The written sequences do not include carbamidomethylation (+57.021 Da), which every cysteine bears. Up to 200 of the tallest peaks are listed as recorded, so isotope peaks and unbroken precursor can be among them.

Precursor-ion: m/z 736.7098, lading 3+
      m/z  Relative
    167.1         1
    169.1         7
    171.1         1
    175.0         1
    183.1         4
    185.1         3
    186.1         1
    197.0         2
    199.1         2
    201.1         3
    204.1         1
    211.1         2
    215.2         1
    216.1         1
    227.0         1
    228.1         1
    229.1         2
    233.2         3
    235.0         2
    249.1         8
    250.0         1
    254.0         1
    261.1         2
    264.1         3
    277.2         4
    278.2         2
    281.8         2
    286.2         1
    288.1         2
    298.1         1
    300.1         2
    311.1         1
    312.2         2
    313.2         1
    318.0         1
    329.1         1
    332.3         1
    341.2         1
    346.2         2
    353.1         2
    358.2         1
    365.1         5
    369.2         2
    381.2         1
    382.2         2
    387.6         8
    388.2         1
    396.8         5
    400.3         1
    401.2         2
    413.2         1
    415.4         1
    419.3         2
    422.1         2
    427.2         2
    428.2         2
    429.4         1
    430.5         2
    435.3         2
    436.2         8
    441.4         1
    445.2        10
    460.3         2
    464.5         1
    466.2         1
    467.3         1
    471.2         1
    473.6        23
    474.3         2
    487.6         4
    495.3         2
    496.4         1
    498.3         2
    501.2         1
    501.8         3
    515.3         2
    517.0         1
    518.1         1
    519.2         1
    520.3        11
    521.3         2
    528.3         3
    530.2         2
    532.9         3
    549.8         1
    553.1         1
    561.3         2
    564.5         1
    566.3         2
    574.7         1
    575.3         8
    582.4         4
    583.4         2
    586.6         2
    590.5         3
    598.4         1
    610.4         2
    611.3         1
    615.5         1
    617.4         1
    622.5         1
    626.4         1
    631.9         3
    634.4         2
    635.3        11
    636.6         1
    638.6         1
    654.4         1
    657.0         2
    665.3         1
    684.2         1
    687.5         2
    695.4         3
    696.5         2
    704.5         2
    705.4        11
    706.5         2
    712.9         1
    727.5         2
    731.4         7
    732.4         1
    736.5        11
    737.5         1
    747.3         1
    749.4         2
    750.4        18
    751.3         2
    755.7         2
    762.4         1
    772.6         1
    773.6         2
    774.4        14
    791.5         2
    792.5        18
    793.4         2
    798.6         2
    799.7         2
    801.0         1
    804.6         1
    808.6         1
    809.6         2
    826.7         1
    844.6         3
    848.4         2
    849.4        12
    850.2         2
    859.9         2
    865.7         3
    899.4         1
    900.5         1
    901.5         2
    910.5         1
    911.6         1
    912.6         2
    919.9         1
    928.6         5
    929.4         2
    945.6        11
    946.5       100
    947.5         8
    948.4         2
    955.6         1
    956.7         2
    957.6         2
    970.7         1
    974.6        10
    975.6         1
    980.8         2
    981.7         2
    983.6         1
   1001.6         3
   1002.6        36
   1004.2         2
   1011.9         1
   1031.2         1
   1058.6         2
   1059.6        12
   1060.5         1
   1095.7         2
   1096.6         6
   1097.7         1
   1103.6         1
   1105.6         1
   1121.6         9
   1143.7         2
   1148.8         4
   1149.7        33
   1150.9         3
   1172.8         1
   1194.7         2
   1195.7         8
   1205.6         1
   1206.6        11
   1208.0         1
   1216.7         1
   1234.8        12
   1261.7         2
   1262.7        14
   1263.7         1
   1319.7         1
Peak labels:
185.1	y1
419.3	y3
520.3	y4
635.3	y5
750.4	y6
849.4	y7
946.5	y8
473.6	y8++
1059.6	y9
1206.6	y10
590.5	b5
705.4	b6
792.5	b7
396.8	b7++
1002.6	b9
501.8	b9++
1149.7	b10
575.3	b10++
1262.7	b11
631.9	b11++
928.6	y8-H2O
687.5	b6-H2O
774.4	b7-H2O
974.6	a9
1121.6	a10
1234.8	a11
445.2	b8++ or b4-NH3
521.3	y4 M+1
706.5	b6 M+1
751.3	y6 M+1
793.4	b7 M+1
947.5	y8 M+1
1060.5	y9 M+1
1150.9	b10 M+1
1263.7	b11 M+1
Likeliest peptide: R[+10.0083]PTPQDSPIFLPVDDTSFR[+10.0083] (99%)
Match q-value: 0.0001 | Protein: Fatty acid synthase (FASN, P49327) | Location: 1405-1423 | Order not fixed by the main ion series: R1-Q5, P8-I9, S17-F18

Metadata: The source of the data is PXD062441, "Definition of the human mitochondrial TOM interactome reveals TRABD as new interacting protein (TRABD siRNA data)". The sample was taken from Homo sapiens. Sample details: strain: HEK293 Flp-In T-REx; material: whole cell lysate; medium: SILAC DMEM high glucose with 10% dialyzed FBS; time: 72 h after siRNA transfection; silac mix: TRABD siRNA versus non-targeting siRNA. Proteolysis was carried out with trypsin. Recorded with HCD fragmentation (instrument: Orbitrap Ascend). Fragment tolerance: 0.5 m/z.